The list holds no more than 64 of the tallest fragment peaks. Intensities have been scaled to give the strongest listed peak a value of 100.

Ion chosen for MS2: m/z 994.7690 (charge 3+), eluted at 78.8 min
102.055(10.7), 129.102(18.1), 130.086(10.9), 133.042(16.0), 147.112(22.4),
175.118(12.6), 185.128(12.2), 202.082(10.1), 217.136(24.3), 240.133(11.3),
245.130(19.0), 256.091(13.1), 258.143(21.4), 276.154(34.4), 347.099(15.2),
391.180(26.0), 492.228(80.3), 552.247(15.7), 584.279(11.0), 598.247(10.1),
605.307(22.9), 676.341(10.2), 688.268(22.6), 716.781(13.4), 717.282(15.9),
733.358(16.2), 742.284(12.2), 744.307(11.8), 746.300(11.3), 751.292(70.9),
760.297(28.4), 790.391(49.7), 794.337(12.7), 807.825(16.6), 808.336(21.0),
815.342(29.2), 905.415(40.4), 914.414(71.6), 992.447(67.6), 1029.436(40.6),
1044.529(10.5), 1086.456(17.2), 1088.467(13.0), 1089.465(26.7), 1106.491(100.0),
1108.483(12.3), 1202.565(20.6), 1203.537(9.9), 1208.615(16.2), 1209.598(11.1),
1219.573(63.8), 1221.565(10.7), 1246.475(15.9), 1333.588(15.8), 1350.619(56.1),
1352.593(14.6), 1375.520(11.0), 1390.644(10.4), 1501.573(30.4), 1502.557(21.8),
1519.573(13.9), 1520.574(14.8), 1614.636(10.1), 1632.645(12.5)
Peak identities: y1 = 147.112 | y2 = 276.154 | y3 = 391.180 | y4 = 492.228 | y5 = 605.307 | y6 = 676.341 | y7 = 733.358 | y8 = 790.391 | y9 = 905.415 | y10 = 992.447 | y11 = 1106.491 | y12 = 1219.573 | y13 = 1350.619 | b2 = 185.128 | b5 = 584.279 | b6 = 744.307 | b7 = 815.342 | b8 = 914.414 | b9 = 1029.436 | b10 = 1086.456 | b11 = 1246.475 | b12 = 1375.520 | b12++ = 688.268 | b13++ = 716.781 | b14 = 1519.573 | b14++ = 760.297 | y1-H2O = 129.102 | y1-NH3 = 130.086 | y2-H2O = 258.143 | y11-H2O = 1088.467 | y11-NH3 = 1089.465 | y13-NH3 = 1333.588 | b14-H2O = 1501.573 | b14-H2O++ = 751.292 | b15-H2O = 1614.636 | b15-H2O++ = 807.825 | int(NS) = 202.082 | int(IM-CO) = 217.136 | int(IM) = 245.130 | int(DC(cam)A) = 347.099 | E immonium = 102.055 | C(cam) immonium = 133.042 | b13++ M+1 = 717.282 | b14 M+1 = 1520.574
Assignment: LAFHDC(cam)AVDGC(cam)EGSIMLNSDGGAITDEK
Confidence: 99%
PTMs: carbamidomethylation on C6 and carbamidomethylation on C11; Matched intensity: 82%; Cleavages seen: 24 of 27; Protein match: Peroxidase (AXG93_2318s1390, A0A176VQ06); Position in protein: 68-95; Residues the ladder does not order: L1-A2, F3-D5

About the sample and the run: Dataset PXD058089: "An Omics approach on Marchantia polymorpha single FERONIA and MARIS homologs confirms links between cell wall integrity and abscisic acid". Organism: Marchantia polymorpha. Conditions of this sample: run type: fraction series; material: thallus with rhizoids; pooled conditions: Tak-1, Tak-2, Mpfer-1, Mpmri-1; extract: strong cation exchange fractionation; fraction: SCX fraction 7. Proteolysis: trypsin. Acquisition details: instrument Q Exactive Plus, fragmentation HCD.